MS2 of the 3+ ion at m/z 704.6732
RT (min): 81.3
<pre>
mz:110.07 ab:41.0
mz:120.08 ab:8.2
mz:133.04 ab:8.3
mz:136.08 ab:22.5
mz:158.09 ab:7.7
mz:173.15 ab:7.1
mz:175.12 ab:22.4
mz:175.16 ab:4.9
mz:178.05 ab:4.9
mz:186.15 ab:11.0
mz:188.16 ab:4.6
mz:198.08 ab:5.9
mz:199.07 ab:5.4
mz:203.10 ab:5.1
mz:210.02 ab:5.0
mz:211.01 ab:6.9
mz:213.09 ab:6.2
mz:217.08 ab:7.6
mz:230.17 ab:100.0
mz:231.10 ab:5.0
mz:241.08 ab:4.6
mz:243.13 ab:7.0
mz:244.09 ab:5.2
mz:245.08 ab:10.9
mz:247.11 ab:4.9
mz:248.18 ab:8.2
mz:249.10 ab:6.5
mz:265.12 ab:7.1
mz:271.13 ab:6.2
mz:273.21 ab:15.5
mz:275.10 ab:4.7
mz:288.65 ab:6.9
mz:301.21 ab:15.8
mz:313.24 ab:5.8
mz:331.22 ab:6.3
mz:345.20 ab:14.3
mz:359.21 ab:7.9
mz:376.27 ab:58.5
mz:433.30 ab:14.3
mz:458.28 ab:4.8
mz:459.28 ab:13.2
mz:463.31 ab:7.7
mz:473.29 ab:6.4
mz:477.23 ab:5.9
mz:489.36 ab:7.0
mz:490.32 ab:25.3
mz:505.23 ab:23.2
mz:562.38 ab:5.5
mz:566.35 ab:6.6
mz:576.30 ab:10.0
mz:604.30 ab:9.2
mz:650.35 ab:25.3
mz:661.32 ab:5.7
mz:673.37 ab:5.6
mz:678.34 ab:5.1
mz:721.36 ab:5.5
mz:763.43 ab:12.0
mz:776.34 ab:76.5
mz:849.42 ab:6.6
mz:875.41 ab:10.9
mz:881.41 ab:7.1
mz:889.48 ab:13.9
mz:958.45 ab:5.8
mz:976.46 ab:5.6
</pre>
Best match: [TMT6plex]-DC[Carbamidomethyl]VGDVTEN[Deamidated]Q[Deamidated]IC[Carbamidomethyl]NK[TMT6plex]
Estimated probability: 50%
Other possibilities: [TMT6plex]-DC[Carbamidomethyl]VGDVTEN[Deamidated]QIC[Carbamidomethyl]NK[TMT6plex] via the M+1 peak, 40%; [TMT6plex]-DC[Carbamidomethyl]VGDVTENQ[Deamidated]IC[Carbamidomethyl]NK[TMT6plex] via the M+1 peak, 10%
Either deamidation, or the instrument picked a heavier isotope.
From protein: Thrombospondin-1 (THBS1, P07996); Species: Homo sapiens; Neutral mass: 2110.998 Da
Fragment matches (first sequence): 133.04 immonium C(cam), 230.17 intact tag, 345.20 b1, 376.27 y1, 473.29 y2-NH3, 477.23 a2, 490.32 y2, 505.23 b2, 576.30 a3, 604.30 b3, 650.35 y3, 661.32 b4, 763.43 y4, 776.34 b5, 875.41 b6, 958.45 b7-H2O, 976.46 b7

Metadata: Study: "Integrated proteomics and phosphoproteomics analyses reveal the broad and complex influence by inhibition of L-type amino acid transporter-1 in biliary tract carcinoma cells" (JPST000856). Sampled organism(s): Homo sapiens. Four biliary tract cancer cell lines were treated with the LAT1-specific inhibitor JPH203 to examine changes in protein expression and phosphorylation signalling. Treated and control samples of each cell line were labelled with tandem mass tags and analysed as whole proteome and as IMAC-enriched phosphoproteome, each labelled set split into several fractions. The sample: strain: HuCCT1; material: biliary tract cancer cells; extract: whole proteome. Proteolysis was carried out with trypsin. Measured on Q Exactive.